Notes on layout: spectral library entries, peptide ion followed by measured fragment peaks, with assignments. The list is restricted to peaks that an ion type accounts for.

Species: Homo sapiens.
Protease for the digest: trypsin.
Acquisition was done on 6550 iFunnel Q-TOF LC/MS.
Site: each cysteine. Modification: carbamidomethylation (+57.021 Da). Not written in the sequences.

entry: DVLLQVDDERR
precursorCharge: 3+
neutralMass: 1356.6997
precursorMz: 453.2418
productMz: [187.107, 215.102, 288.145, 300.188, 355.231, 441.267, 450.705, 459.228, 460.260, 515.766, 572.307, 572.810]
rel_int: [753, 357, 94, 35, 36, 34, 82, 62, 82, 437, 924, 1000]
label: ["a2", "b2", "y4++", "a3", "LLQ internal", "b4", "y7-NH3++", "y7++", "y3", "y8++", "y9++", "y9++ isotope"]
Certainty: 90%